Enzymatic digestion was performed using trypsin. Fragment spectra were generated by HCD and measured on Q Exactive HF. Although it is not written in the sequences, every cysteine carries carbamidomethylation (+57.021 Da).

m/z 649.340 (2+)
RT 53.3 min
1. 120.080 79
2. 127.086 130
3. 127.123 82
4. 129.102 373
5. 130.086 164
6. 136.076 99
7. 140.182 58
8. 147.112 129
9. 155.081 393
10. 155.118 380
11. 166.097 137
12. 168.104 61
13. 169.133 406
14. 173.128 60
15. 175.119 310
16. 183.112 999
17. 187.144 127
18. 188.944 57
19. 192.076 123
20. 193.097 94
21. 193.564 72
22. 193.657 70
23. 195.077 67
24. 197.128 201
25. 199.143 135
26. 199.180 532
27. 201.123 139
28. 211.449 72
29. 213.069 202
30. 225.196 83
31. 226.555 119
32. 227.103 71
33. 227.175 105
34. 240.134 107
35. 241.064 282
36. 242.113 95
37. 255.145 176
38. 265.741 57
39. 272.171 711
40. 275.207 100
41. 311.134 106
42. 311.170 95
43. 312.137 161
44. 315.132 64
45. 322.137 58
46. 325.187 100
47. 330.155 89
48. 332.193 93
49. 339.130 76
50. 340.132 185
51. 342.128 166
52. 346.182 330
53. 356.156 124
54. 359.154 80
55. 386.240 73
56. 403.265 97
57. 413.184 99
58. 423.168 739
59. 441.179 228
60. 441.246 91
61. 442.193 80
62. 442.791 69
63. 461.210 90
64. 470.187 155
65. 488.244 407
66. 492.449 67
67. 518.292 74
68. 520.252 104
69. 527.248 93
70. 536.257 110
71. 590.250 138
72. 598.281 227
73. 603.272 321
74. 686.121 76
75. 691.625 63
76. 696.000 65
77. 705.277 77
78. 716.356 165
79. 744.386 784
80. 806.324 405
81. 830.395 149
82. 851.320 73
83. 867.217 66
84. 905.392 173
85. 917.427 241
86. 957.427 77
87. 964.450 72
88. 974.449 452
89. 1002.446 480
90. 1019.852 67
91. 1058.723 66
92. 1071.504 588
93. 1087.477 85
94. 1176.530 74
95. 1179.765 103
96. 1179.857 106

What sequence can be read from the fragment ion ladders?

The 2+ precursor ion, m/z 649.340, has neutral mass 1296.665 Da.

y ions, from the C-terminus, starting at water plus a proton (19.018):
y1 175.119: +156.101 = R
y2 272.171: +97.052 = P
y4 488.244: +216.073 = a gap consistent with D + T, or E + S
y5 603.272: +115.028 = D
y6 716.356: +113.084 = L/I
y7 830.395: +114.039 = N
y8 917.427: +87.032 = S
y9 974.449: +57.022 = G
y10 1071.504: +97.055 = P
Gap from the last y ion to MH+: 226.17 = perhaps L/I + L/I

From these steps alone: <226.17>PGSNLD<216.073>PR. Mass does not tell L from I, so L stands for either.

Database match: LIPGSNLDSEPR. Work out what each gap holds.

- LI: calculated 226.168, observed 226.17
- SE: calculated 216.075, observed 216.073
The peptide's calculated mass is 1296.667 Da.

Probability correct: 99%
Annotation:
272.171 → y2
1071.504 → y10
199.180 → a2
974.449 → y9
488.244 → y4
603.272 → y5
175.119 → y1
917.427 → y8
255.145 → y2-NH3
716.356 → y6
830.395 → y7
356.156 → PGSN internal
536.257 → y10 2+
227.175 → b2
242.113 → PGS internal
527.248 → y10-H2O 2+
957.427 → y9-NH3